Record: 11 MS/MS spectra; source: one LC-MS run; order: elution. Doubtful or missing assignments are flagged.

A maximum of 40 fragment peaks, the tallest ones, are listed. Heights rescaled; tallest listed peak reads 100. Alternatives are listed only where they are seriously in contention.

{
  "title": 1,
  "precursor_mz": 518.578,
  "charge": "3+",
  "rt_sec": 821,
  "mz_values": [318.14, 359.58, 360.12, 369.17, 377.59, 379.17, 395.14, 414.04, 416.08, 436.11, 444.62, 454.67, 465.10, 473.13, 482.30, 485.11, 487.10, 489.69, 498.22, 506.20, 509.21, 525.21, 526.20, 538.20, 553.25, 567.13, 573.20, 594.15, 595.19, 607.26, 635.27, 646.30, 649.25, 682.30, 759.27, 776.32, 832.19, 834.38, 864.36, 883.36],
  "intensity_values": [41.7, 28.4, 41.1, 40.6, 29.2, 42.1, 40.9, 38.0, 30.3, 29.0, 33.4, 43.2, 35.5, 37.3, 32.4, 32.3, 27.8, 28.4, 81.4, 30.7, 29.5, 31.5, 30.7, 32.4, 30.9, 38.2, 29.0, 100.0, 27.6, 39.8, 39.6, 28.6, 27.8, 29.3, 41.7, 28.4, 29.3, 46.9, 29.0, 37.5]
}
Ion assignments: no ion series assigned
Putative peptide: unassigned
Precursor neutral mass: 1552.712 Da

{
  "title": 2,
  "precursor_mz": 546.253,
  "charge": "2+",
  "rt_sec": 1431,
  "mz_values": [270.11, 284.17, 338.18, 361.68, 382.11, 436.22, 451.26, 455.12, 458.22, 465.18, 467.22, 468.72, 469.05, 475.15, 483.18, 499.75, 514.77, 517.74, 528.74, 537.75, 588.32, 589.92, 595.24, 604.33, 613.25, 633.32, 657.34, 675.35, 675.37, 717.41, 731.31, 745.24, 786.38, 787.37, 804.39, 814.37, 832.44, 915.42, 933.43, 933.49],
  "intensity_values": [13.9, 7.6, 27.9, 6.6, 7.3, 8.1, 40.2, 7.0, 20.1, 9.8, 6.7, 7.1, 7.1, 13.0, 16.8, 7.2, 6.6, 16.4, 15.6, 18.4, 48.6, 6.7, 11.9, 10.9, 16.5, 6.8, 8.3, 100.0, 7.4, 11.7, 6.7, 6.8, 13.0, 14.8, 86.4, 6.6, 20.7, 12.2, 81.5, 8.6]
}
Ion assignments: 338.18 y2 +YR | 451.26 y3 +I | 588.32 y4 +H | 675.35 y5 +S | 804.39 y6 +E | 933.43 y7 +E | 467.22 y7²⁺ | 517.74 y8²⁺ +T | 657.34 y5-H2O | 786.38 y6-H2O | 787.37 y6-NH3 | 915.42 y7-H2O | 458.22 y7-H2O²⁺ | 270.11 b3-H2O | 537.75 p-NH3²⁺ | 483.18 internal-EESH
Putative peptide: GTEESHIYR, firm, 99%
Formula: C46H70N14O17
Bonds covered: 7 of 8
Precursor neutral mass: 1090.491 Da
Specificity: one end was not made by the enzyme

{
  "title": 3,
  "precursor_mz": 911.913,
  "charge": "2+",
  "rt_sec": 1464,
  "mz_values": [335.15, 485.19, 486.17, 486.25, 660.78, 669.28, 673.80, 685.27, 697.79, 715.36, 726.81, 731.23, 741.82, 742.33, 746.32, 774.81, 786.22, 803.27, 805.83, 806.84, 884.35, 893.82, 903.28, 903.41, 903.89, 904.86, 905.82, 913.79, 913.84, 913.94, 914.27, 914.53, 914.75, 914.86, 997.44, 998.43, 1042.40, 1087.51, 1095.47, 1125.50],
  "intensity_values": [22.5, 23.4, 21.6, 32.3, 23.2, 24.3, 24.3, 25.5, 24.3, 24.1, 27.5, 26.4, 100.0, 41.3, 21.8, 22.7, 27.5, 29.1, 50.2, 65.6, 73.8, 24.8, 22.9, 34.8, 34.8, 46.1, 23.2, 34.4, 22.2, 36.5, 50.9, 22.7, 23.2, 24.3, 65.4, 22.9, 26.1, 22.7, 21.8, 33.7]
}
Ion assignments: 884.35 y7 | 997.44 y8 +L | 1125.50 y9 +Q | 669.28 y11²⁺ +PD | 697.79 y12²⁺ +G | 805.83 y14²⁺ +ES | 486.25 b5 | 660.78 y11-NH3²⁺ | 903.41 p-NH3²⁺
Putative peptide: VIESGPDQLNDN(deam)EYTK, speculative, 35% or VIESGPDQLN(deam)DNEYTK, speculative, 25%
The peaks do not settle the modification site.
Precursor neutral mass: 1821.811 Da

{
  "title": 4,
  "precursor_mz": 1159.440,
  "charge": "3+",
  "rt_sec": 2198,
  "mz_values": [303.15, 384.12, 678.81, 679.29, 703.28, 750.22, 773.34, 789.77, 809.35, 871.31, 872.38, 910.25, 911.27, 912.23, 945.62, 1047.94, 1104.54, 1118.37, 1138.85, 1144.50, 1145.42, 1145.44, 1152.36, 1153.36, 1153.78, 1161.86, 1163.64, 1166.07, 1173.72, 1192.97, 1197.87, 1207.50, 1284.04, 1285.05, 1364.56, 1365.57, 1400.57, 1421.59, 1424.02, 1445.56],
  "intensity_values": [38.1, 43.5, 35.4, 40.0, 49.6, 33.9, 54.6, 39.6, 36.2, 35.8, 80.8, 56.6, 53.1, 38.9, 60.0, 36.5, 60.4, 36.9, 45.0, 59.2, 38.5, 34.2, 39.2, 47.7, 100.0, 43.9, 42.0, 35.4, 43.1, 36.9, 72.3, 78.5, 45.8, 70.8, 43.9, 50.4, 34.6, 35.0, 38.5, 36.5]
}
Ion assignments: no ion series assigned
Putative peptide: no reliable match
Precursor neutral mass: 3475.298 Da

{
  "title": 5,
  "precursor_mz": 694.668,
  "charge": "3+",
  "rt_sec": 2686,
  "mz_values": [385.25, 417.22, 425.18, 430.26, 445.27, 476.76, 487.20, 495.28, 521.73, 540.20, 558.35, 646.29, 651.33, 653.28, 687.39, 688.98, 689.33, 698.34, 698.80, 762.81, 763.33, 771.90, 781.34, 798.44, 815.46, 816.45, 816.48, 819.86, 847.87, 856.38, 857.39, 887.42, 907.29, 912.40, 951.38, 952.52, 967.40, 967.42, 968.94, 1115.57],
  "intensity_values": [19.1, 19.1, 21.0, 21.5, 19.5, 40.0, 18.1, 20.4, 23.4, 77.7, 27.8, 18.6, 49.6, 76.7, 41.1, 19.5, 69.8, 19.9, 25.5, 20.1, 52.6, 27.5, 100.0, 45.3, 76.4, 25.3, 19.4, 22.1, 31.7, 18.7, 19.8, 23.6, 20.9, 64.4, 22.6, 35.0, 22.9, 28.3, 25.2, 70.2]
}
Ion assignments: 445.27 y4 | 558.35 y5 +L | 687.39 y6 +E | 815.46 y7 +Q | 952.52 y8 +H | 476.76 y8²⁺ | 1115.57 y9 +Y | 651.33 y10²⁺ +W | 771.90 y12²⁺ +LQ | 425.18 b4 | 540.20 b5 +D | 653.28 b6 +L | 781.34 b7 +Q | 967.42 b8 +W | 762.81 b12²⁺ | 847.87 b14²⁺ +LG | 798.44 y7-NH3 | 968.94 y16-NH3²⁺ | 763.33 b7-H2O | 688.98 p-NH3³⁺ | 487.20 internal-WYH
Putative peptide: QQAD(-h2o)DLQWYHQELGQLK, tentative, 45% or QQADD(-h2o)LQWYHQELGQLK, tentative, 45%
The peaks do not settle the modification site.
Precursor neutral mass: 2080.982 Da

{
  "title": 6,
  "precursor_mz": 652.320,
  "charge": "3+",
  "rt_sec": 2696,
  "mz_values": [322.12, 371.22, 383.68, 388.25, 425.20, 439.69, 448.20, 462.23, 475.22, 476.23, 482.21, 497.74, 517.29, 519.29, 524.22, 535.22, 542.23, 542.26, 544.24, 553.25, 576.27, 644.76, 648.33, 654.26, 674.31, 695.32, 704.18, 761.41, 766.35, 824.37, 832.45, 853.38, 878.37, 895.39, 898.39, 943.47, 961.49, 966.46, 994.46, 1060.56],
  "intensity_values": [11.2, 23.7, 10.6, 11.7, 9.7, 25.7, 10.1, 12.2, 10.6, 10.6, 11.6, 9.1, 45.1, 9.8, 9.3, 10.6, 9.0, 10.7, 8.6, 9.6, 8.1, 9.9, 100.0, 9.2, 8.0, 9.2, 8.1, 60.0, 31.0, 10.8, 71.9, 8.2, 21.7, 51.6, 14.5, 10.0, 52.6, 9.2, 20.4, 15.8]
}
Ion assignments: 388.25 y3 +QLK | 517.29 y4 +E | 648.33 y5 +M | 761.41 y6 +I | 832.45 y7 +A | 961.49 y8 +E | 1060.56 y9 +V | 524.22 b5 | 695.32 b6 +K(carb) | 766.35 b7 +A | 383.68 b7²⁺ | 895.39 b8 +E | 448.20 b8²⁺ | 994.46 b9 +V | 497.74 b9²⁺ | 371.22 y3-NH3 | 943.47 y8-H2O | 878.37 b8-NH3 | 439.69 b8-NH3²⁺ | 553.25 b10-H2O²⁺ | 966.46 a9
Putative peptide: SGNQHK(carb)AEVEAIMEQLK, good, 90%
Formula: C81H135N25O29S
Bonds covered: 10 of 16
Precursor neutral mass: 1953.938 Da

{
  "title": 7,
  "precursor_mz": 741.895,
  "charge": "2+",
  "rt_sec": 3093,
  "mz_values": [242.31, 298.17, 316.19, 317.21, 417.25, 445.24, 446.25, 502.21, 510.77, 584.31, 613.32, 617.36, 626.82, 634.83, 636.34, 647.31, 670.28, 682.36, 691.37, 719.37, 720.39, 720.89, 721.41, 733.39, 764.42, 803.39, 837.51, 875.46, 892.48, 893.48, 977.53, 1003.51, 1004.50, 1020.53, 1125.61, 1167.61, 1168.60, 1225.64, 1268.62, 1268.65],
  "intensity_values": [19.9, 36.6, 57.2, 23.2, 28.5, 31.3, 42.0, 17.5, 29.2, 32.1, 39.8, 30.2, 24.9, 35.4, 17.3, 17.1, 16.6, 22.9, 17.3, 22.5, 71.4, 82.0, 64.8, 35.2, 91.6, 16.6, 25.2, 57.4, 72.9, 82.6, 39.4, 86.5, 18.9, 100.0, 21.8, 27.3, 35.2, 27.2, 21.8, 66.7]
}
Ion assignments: 317.21 y3 +AVK | 446.25 y4 +E | 617.36 y5 +K(carb) | 764.42 y6 +F | 892.48 y7 +Q | 1020.53 y8 +Q | 1167.61 y9 +F | 584.31 y9²⁺ | 1268.65 y10 +T | 634.83 y10²⁺ | 691.37 y11²⁺ +I | 316.19 b3 +TIT | 719.37 b6 +FQQ | 875.46 y7-NH3 | 1003.51 y8-NH3 | 682.36 y11-H2O²⁺ | 298.17 b3-H2O | 445.24 b4-H2O | 510.77 b8-NH3²⁺ | 733.39 p-NH3²⁺ | 893.48 y7+i | 1168.60 y9+i
Putative peptide: TITFQQFK(carb)EAVK, good, 90%
Formula: C68H107N17O20
Bonds covered: 9 of 11
Precursor neutral mass: 1481.775 Da

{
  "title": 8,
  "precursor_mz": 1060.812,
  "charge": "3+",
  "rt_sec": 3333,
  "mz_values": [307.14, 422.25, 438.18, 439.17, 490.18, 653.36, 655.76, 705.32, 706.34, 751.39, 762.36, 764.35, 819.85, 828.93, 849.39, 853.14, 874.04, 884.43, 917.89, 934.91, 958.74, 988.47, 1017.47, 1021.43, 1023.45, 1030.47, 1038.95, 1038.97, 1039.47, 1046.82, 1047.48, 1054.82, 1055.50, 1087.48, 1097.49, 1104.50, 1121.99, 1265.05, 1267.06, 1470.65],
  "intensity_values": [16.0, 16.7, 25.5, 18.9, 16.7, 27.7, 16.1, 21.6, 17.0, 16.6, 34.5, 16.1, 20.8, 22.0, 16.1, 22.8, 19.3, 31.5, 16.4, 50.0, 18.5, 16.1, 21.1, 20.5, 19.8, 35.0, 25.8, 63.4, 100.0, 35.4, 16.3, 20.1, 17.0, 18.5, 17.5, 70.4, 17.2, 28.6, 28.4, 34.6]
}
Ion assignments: 307.14 y2 +C(cam)K | 438.18 y3 +M | 762.36 y7 | 849.39 y8 +S | 1021.43 y10 +GD | 819.85 y15²⁺ | 1038.97 y19²⁺ | 653.36 b6 | 884.43 b8 +C(cam)A | 1104.50 b10 +GY | 1267.06 b24²⁺ | 1030.47 y19-NH3²⁺ | 422.25 b4-H2O | 1087.48 b10-NH3 | 1054.82 p-H2O³⁺ | 1039.47 y19²⁺+i
Putative peptide: IQPTNVC(cam)AGYPLGK(carb)IDTC(cam)QGDSGGPLMC(cam)K, speculative, 35%
Precursor neutral mass: 3179.414 Da

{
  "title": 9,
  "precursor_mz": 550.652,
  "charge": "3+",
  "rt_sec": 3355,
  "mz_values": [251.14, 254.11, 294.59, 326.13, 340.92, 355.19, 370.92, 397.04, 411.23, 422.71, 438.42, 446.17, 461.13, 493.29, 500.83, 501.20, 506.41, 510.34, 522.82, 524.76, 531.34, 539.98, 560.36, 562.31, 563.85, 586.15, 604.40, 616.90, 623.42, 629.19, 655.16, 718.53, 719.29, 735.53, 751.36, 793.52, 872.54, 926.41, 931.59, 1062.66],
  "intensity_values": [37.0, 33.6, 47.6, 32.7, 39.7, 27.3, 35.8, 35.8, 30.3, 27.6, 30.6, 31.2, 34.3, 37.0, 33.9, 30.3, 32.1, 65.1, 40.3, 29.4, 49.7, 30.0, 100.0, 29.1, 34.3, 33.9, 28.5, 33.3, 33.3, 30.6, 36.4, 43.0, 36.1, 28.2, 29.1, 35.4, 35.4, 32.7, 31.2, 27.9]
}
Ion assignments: 510.34 y4 | 531.34 y9²⁺ | 522.82 y9-NH3²⁺ | 562.31 b11-NH3²⁺
Putative peptide: TDTGLTPGLLK(carb)ILHK, speculative, 35%
Precursor neutral mass: 1648.934 Da

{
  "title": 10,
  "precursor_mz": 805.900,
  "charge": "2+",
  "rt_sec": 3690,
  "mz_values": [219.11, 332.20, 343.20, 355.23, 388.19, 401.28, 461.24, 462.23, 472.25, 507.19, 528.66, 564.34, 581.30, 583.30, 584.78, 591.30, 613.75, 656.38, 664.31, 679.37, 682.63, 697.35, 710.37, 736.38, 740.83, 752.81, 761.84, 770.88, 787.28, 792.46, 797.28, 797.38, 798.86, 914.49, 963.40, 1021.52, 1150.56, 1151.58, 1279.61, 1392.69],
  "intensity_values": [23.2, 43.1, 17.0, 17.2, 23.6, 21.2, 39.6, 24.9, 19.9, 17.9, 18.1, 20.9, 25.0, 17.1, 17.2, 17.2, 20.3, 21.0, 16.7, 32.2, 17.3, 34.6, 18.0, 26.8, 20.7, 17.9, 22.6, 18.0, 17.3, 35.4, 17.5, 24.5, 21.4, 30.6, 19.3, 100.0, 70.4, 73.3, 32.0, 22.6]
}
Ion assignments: 401.28 y3 +IIR | 564.34 y4 +Y | 679.37 y5 +D | 792.46 y6 +L | 1021.52 y8 +NN(deam) | 1150.56 y9 +E | 1279.61 y10 +E | 1392.69 y11 +L | 219.11 b2 +AF | 332.20 b3 +L | 461.24 b4 +E | 797.38 p-NH3²⁺
Putative peptide: AFLEENN(deam)LDYIIR, good, 85% or AFLEEN(deam)NLDYIIR, speculative, 15%
The peaks do not settle the modification site.
Formula: C73H111N17O24
Bonds covered: 8 of 12
Precursor neutral mass: 1609.785 Da

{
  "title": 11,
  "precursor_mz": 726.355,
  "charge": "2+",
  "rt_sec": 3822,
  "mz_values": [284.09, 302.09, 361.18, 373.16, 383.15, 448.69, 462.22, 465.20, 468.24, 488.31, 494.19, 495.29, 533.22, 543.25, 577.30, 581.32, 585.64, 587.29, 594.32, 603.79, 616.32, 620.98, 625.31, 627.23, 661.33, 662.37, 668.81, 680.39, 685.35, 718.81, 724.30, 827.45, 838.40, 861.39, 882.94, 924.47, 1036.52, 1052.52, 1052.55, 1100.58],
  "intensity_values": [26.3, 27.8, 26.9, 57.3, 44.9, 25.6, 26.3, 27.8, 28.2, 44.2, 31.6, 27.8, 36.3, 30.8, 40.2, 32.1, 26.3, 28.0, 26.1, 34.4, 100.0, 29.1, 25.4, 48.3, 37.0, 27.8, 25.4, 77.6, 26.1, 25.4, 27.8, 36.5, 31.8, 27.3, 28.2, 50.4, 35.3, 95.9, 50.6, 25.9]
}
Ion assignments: 680.39 y6 | 827.45 y7 +F | 284.09 b3 +D(-h2o)AD | 383.15 b4 +V | 924.47 y8-NH3 | 1052.55 y9-NH3 | 494.19 b5-NH3
Putative peptide: D(-h2o)ADVQNFVSFISK, speculative, 20% or DAD(-h2o)VQNFVSFISK, speculative, 20%
The peaks do not settle the modification site.
Precursor neutral mass: 1450.695 Da

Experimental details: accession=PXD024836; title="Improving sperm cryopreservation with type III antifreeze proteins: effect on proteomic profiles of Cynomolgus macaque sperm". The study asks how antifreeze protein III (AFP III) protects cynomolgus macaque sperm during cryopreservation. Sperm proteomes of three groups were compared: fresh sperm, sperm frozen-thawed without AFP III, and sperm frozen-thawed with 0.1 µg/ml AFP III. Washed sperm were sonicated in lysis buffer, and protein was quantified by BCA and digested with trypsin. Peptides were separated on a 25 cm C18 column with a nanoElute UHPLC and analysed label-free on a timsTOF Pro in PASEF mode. The sample: organism: Macaca fascicularis; material: sperm. Enzyme: trypsin. Instrument | timsTOF Pro.